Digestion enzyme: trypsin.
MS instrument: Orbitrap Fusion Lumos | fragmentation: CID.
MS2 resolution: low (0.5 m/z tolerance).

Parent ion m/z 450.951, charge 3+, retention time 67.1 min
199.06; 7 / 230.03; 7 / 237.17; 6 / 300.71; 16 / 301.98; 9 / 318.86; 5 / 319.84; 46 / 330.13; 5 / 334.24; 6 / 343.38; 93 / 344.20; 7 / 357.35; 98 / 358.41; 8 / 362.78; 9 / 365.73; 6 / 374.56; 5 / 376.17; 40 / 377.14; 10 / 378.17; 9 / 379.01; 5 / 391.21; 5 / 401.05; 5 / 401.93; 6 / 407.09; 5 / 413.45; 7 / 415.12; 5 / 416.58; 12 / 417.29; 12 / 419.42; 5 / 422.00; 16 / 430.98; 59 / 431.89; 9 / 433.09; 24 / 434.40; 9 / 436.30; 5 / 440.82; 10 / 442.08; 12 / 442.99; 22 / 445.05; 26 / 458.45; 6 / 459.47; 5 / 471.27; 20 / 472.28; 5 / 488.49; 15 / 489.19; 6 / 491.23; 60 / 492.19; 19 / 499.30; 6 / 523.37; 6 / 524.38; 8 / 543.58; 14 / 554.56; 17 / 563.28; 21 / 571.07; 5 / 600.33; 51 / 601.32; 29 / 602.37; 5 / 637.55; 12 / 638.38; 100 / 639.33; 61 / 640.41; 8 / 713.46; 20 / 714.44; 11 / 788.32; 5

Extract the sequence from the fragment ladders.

Precursor (3+) at m/z 450.951: neutral mass 1349.831 Da.

y ladder (C-terminus first), start = water + proton (19.018):
y1 376.17: +357.15 = K(+229.16)
y2 491.23: +115.06 = D
y3 638.38: +147.15 = F
Beyond the last y ion, up to the whole peptide (MH+): 712.46 = an open gap

Starting from a proton (1.007), the b series reads from the N-terminus:
b2 471.27: +470.26 = a gap, perhaps K(+229.16) + L/I
b3 600.33: +129.06 = E
b4 713.46: +113.13 = L/I
The whole peptide (MH+ - H2O) lies 619.37 above the last b ion, matching an open gap

From these steps alone: (470.26 Da)ELFDK(tmt). Each L may be isoleucine.

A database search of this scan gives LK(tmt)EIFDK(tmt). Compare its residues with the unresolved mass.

470.26: LK(tmt), 470.342 by calculation
Peptide mass: 1349.832 Da (calculated).

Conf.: 90%
Peaks accounted for:
- 300.71: b3(2+)
- 319.84: y3(2+)
- 357.35: b4(2+)
- 376.17: y1
- 377.14: y1 iso1
- 430.98: b5(2+)
- 440.82: y5(2+)
- 445.05: p-18(3+)
- 471.27: b2
- 472.28: b2 iso1
- 488.49: b6(2+)
- 491.23: y2
- 492.19: y2 iso1
- 600.33: b3
- 638.38: y3
- 713.46: b4
- 714.44: b4 iso1